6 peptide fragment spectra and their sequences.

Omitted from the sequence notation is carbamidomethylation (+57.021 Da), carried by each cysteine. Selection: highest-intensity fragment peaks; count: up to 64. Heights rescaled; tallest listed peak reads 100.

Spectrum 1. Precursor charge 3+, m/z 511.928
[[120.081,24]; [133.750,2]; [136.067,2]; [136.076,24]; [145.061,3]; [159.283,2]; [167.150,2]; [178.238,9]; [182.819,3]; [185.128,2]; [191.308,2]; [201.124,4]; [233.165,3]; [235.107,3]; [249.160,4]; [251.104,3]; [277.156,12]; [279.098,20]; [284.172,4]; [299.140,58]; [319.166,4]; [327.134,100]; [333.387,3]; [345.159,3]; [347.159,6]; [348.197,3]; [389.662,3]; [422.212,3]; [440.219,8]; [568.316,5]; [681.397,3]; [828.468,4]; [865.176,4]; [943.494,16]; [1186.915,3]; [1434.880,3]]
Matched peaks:
* 284.172 = y2 +HK
* 568.316 = y5 +GQV
* 681.397 = y6 +L
* 828.468 = y7 +F
* 943.494 = y8 +D
* 145.061 = b2 +SG
* 120.081 = F immonium
Candidate sequences:
  SGEGFIDFLGQVHK (good, 90%)
Theoretical neutral mass: 1532.7623 Da | Cleavages seen: 6 of 13

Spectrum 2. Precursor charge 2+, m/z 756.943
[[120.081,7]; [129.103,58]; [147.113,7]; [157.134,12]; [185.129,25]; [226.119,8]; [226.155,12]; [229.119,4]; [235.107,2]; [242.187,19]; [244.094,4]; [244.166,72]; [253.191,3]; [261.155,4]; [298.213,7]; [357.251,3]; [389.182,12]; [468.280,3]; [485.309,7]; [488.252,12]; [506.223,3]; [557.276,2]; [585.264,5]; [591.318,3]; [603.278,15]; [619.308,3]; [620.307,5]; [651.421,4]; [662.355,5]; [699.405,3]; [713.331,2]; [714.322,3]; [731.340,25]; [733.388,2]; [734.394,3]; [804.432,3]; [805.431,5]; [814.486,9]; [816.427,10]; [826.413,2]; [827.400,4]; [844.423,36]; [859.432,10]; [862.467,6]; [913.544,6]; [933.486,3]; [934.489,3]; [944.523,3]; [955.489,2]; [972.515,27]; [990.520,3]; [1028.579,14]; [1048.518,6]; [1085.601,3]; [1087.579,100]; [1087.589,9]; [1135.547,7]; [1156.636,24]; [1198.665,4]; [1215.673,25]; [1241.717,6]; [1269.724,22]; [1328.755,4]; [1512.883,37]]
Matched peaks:
* 147.113 = y1 +K
* 244.166 = y2 +P
* 357.251 = y3 +I
* 485.309 = y4 +Q
* 699.405 = y6 +VD
* 862.467 = y7 +Y
* 990.520 = y8 +Q
* 1087.579 = y9 +P
* 1215.673 = y10 +K
* 1328.755 = y11 +I
* 185.129 = b2 +AL
* 298.213 = b3 +I
* 651.421 = b6 +KPQ
* 814.486 = b7 +Y
* 913.544 = b8 +V
* 1028.579 = b9 +D
* 1156.636 = b10 +Q
* 1269.724 = b11 +I
* 129.103 = y1-H2O
* 226.155 = y2-H2O
* 468.280 = y4-NH3
* 972.515 = y8-H2O
* 157.134 = a2
* 1512.883 = parent
* 226.119 = internal-PQ
* 242.187 = internal-IK
* 244.094 = internal-DQ
* 389.182 = internal-PQY
* 488.252 = internal-PQYV
* 506.223 = internal-QYVD
* 603.278 = internal-PQYVD
* 731.340 = internal-PQYVDQ
Candidate sequences:
  ALIKPQYVDQIPK (firm, 99%)
Theoretical neutral mass: 1511.8712 Da | Cleavages seen: 11 of 12

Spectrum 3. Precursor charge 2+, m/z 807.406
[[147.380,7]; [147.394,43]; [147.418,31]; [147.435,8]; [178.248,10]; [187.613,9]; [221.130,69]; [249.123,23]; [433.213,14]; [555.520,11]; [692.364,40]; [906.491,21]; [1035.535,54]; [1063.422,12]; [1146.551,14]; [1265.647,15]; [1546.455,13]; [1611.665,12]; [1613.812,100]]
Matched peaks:
* 692.364 = y7
* 906.491 = y9 +TI
* 1035.535 = y10 +E
* 249.123 = b2 +TF
* 1146.551 = y11-NH3
* 433.213 = b4-H2O
* 221.130 = a2
* 1613.812 = parent
Candidate sequences:
  TFTTQETITNATSAK (good, 90%)
Theoretical neutral mass: 1612.7944 Da | Cleavages seen: 4 of 14

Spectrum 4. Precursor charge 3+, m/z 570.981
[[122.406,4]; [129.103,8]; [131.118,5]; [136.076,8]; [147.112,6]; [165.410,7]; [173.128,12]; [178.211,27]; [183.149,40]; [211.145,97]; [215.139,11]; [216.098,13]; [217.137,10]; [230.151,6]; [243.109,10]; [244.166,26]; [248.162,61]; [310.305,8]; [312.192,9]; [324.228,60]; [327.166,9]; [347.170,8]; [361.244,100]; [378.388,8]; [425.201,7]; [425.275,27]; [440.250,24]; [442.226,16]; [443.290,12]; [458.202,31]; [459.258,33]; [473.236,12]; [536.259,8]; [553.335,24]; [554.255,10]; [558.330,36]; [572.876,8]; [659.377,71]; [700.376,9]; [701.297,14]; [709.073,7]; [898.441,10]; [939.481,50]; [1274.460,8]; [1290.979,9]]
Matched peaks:
* 147.112 = y1 +K
* 244.166 = y2 +P
* 459.258 = y4 +TN
* 558.330 = y5 +V
* 659.377 = y6 +T
* 700.376 = y13 2+
* 312.192 = b3 +TPI
* 440.250 = b4 +Q
* 553.335 = b5 +I
* 939.481 = b9
* 129.103 = y1-H2O
* 442.226 = y4-NH3
Candidate sequences:
  TPIQIVGDDLTVTNPK (firm, 99%)
Theoretical neutral mass: 1709.9200 Da | Cleavages seen: 9 of 15

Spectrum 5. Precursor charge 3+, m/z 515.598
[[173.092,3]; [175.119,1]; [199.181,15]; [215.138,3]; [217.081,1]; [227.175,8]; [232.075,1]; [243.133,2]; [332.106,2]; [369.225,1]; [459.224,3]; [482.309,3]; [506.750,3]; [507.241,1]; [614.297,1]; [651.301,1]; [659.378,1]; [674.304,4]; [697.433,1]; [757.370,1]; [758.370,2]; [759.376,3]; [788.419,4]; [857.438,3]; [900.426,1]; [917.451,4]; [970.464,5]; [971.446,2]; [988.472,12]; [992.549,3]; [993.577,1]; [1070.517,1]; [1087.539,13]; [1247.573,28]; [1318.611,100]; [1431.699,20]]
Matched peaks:
* 175.119 = y1 +R
* 674.304 = y6
* 459.224 = y8 2+ +SR
* 988.472 = y9 +A
* 1087.539 = y10 +V
* 1247.573 = y11 +C
* 1318.611 = y12 +A
* 1431.699 = y13 +L
* 227.175 = b2 +LL
* 970.464 = y9-H2O
* 971.446 = y9-NH3
* 1070.517 = y10-NH3
* 651.301 = y12-NH3 2+
* 199.181 = a2
* 232.075 = internal-AC
Candidate sequences:
  LLACVASRPGQCGR (firm, 99%)
Theoretical neutral mass: 1543.7712 Da | Cleavages seen: 8 of 13

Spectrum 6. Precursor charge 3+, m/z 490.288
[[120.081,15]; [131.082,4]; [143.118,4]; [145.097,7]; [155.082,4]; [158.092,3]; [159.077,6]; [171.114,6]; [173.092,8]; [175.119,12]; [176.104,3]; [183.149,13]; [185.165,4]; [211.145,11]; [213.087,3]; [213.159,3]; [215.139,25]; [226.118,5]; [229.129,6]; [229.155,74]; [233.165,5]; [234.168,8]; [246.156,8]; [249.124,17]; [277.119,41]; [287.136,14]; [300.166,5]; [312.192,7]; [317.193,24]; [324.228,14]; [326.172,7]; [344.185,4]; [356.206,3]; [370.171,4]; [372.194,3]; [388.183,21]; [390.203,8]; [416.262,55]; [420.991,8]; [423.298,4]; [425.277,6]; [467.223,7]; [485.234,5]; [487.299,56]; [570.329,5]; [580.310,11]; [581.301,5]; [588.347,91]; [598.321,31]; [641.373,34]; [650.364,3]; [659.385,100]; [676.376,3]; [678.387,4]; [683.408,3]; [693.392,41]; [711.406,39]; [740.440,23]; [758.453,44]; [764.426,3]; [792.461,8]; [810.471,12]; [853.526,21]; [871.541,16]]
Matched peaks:
* 175.119 = y1 +R
* 246.156 = y2 +A
* 317.193 = y3 +A
* 416.262 = y4 +V
* 487.299 = y5 +A
* 588.347 = y6 +T
* 659.385 = y7 +A
* 758.453 = y8 +V
* 871.541 = y9 +L
* 159.077 = b2 +TG
* 287.136 = b3 +Q
* 388.183 = b4 +T
* 485.234 = b5 +P
* 598.321 = b6 +I
* 711.406 = b7 +L
* 810.471 = b8 +V
* 158.092 = y1-NH3
* 229.129 = y2-NH3
* 300.166 = y3-NH3
* 641.373 = y7-H2O
* 740.440 = y8-H2O
* 853.526 = y9-H2O
* 370.171 = b4-H2O
* 467.223 = b5-H2O
* 580.310 = b6-H2O
* 693.392 = b7-H2O
* 792.461 = b8-H2O
* 131.082 = a2
* 570.329 = a6
* 683.408 = a7
* 143.118 = internal-VA-CO
* 145.097 = internal-AT-CO
* 155.082 = internal-AT-H2O
* 171.114 = internal-VA
* 173.092 = internal-AT
* 183.149 = internal-PI-CO
* 185.165 = internal-LV-CO
* 211.145 = internal-PI
* 213.159 = internal-LV
* 312.192 = internal-TPI
* 324.228 = internal-PIL
* 423.298 = internal-PILV
* 425.277 = internal-TPIL
Candidate sequences:
  TGQTPILVATAVAAR (firm, 99%)
Theoretical neutral mass: 1467.8409 Da | Cleavages seen: 13 of 14 | From protein: RNA helicase (LOC113492699, A0A7E5VCU1) | Taxon: Trichoplusia ni

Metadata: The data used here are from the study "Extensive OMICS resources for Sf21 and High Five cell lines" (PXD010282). Species listed for the study: Spodoptera frugiperda and Trichoplusia ni. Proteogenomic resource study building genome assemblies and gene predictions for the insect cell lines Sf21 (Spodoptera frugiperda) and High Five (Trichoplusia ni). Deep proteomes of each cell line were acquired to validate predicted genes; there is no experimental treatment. The enzyme used for digestion was trypsin. Multiply charged fragments may be listed at their singly charged m/z, since the data were charge-deconvoluted.